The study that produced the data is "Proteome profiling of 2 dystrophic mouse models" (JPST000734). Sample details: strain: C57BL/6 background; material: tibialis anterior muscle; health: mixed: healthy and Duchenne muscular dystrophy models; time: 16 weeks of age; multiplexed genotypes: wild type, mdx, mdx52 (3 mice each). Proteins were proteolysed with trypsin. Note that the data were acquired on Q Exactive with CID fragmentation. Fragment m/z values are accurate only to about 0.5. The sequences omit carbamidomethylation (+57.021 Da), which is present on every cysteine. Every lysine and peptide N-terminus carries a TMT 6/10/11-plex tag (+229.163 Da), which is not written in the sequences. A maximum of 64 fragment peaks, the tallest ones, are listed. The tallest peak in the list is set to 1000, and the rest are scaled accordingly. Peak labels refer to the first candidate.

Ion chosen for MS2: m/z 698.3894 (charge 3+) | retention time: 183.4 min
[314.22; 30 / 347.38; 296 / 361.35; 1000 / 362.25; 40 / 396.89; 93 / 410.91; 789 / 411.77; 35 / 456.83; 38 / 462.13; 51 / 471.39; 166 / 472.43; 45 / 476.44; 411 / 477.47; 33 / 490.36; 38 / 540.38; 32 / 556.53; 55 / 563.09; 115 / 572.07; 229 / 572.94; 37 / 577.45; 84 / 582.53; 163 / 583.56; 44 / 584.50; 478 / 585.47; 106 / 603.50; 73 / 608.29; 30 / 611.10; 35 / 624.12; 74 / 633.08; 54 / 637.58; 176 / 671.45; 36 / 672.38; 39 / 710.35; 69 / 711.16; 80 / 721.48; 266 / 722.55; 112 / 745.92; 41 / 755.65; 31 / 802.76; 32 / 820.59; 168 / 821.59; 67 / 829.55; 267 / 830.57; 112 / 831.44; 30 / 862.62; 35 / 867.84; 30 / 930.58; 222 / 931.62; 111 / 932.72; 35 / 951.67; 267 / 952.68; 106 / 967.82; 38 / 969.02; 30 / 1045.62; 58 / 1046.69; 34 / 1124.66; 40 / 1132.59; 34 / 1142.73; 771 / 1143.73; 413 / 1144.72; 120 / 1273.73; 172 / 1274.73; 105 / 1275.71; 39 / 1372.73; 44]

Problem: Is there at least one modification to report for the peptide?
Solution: None to report.

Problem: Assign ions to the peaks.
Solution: 361.35 = b(4)++, 410.91 = b(5)++, 1142.73 = y(10)+, 584.50 = b(3)+, 1143.73 = y(10)+ iso1, 476.44 = b(6)++, 829.55 = y(7)+, 951.67 = b(6)+, 721.48 = b(4)+, 572.07 = y(10)++, 930.58 = y(8)+, 637.58 = y(11)++, 1273.73 = y(11)+, 820.59 = b(5)+, 471.39 = b(2)+, 582.53 = b(8)++, 563.09 = y(10)-H2O++, 830.57 = y(7)+ iso1, 722.55 = b(4)+ iso1, 931.62 = y(8)+ iso1, 952.68 = b(6)+ iso1, 1274.73 = y(11)+ iso1, 603.50 = y(5)+, 821.59 = b(5)+ iso1, 1045.62 = y(9)+, 556.53 = a(3)+, 633.08 = b(9)++, 1372.73 = y(12)+, 745.92 = b(11)++, 1124.66 = y(10)-H2O+, 456.83 = y(8)-H2O++, 490.36 = y(4)+, 1046.69 = y(9)+ iso1, 755.65 = y(13)++

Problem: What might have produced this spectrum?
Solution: IQIHVMPDTPEIMLAR
How sure: very strong

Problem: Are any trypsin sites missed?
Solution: No, none.

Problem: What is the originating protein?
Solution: Nebulin (Neb, A0A571BF58), residues 3213 to 3228.

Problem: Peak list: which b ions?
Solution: b2, b3, b4, b5, b6, b8, b9 and b11.